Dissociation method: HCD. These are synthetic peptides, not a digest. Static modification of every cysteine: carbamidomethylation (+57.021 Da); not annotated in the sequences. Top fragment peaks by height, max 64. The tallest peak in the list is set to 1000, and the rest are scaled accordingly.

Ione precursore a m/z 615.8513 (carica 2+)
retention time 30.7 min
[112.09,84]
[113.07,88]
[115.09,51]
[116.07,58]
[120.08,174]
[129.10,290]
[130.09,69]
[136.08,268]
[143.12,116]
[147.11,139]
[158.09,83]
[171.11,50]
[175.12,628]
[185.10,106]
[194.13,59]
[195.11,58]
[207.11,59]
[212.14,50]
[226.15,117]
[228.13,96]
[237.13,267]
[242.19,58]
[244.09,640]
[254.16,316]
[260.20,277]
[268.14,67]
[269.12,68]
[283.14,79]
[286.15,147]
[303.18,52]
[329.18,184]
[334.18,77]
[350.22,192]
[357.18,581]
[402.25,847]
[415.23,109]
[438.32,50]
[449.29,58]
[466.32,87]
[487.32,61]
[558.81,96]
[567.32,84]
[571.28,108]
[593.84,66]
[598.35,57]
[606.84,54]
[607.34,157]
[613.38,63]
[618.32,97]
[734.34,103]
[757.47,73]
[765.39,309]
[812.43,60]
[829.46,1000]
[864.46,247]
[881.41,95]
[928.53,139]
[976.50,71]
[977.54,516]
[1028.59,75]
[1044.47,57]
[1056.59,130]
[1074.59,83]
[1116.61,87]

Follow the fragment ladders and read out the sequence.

A neutral mass of 1229.688 Da follows from the precursor at m/z 615.8513 with charge 2+.

y series, read from the C-terminus, beginning at water plus a proton (19.018):
y1 175.12: +156.10 = R
y2 303.18: +128.06 = Q
y3 402.25: +99.07 = V
y5 618.32: +216.07 = perhaps D + T, or E + S (order unknown)
y6 765.39: +147.07 = F
y7 864.46: +99.07 = V
y8 977.54: +113.08 = L/I
Final y -> MH+: 253.16 = perhaps P + R (order unknown)

b series, N-terminal residue first, counted from a proton (1.007):
b2 254.16: +253.15 = perhaps P + R (order unknown)
b4 466.32: +212.16 = perhaps L/I + V (order unknown)
b5 613.38: +147.06 = F
b7 829.46: +216.08 = perhaps D + T, or E + S (order unknown)
b8 928.53: +99.07 = V
b9 1056.59: +128.06 = Q
Last b ion to MH+ minus water: 156.09 = R

That gives <253.15>LVF<216.08>VQR; these steps do not settle the rest. Each L may be isoleucine.

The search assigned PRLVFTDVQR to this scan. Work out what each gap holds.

Gap 253.15 -> PR (253.154)
Gap 216.08 -> TD (216.075)
The whole peptide comes to 1229.688 Da, against 1229.688 measured.

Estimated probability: 0.99
Matched peaks: {"112.09": "immonium R-NH3", "120.08": "immonium F", "158.09": "y1-NH3", "175.12": "y1", "228.13": "int. VQ", "237.13": "b2-NH3", "254.16": "b2", "286.15": "y2-NH3", "303.18": "y2", "350.22": "b3-NH3", "402.25": "y3", "415.23": "b7++", "438.32": "a4", "449.29": "b4-NH3", "466.32": "b4", "558.81": "y9-NH3++", "606.84": "precursor-H2O++", "607.34": "precursor-NH3++", "613.38": "b5", "618.32": "y5", "765.39": "y6", "812.43": "b7-NH3", "829.46": "b7", "864.46": "y7", "928.53": "b8", "977.54": "y8", "1028.59": "a9", "1056.59": "b9", "1116.61": "y9-NH3"}